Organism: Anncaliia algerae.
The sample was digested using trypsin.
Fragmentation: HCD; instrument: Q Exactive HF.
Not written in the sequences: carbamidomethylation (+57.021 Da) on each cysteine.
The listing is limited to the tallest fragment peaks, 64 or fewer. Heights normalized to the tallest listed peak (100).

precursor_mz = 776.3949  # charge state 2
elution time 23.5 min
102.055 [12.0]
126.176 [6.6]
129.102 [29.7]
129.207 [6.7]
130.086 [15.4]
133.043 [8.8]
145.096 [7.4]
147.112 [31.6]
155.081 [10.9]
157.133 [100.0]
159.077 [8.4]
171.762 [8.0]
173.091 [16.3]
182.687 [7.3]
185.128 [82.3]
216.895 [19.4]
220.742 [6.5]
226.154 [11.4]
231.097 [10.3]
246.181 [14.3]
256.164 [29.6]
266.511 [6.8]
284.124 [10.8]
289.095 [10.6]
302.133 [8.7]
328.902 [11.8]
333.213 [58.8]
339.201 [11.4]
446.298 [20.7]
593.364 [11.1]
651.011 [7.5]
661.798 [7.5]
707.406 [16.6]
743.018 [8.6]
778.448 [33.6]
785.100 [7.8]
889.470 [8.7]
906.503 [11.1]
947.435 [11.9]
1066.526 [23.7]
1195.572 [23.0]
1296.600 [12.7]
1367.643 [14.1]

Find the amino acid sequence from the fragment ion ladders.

Precursor: m/z 776.3949; charge: 2+; neutral mass: 1550.775 Da.

We read the y series from the C-terminus, starting from water plus a proton (19.018):
y1 147.112: +128.094 = K
y2 246.181: +99.069 = V
y3 333.213: +87.032 = S
y4 446.298: +113.085 = L/I
y5 593.364: +147.066 = F
y6 707.406: +114.042 = N
y7 778.448: +71.042 = A
y8 906.503: +128.055 = Q
y9 1066.526: +160.023 = C(+57.02)
y10 1195.572: +129.046 = E
y12 1367.643: +172.071 = a gap (could be A + T, in either order)
Intact peptide (MH+) less the final y ion: 184.14 = a gap (could be A + L/I, in either order)

b-ion series, N-terminus onward, starting at 1.007 (a proton):
b2 185.128: +184.121 = a gap (could be A + L/I, in either order)
b3 256.164: +71.036 = A

Given the precursor mass, the b ion at 256.164 and the y ion at 1195.572 break bonds that are 101.05 apart: T

That gives <gap 184.121>ATECQANFLSVK; these steps do not settle the rest. L = Leu or Ile.

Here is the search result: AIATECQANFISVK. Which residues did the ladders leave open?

Gap 184.121 -> AI (184.121)
Its calculated mass is 1550.776 Da, and the precursor gives 1550.775.

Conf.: confident
Peak assignments: y(1) at 147.11; y(2) at 246.18; y(3) at 333.21; y(4) at 446.30; y(5) at 593.36; y(6) at 707.41; y(7) at 778.45; y(8) at 906.50; y(9) at 1066.53; y(10) at 1195.57; y(12) at 1367.64; b(2) at 185.13; b(3) at 256.16; y(1)-H2O at 129.10; y(1)-NH3 at 130.09; y(8)-NH3 at 889.47; b(4)-H2O at 339.20; a(2) at 157.13; int AT-CO at 145.10; int AT-H2O at 155.08; int AT at 173.09; int TE at 231.10; int ATE-H2O at 284.12; int CQ at 289.10; int ATE at 302.13; immonium E at 102.06; immonium C(cam) at 133.04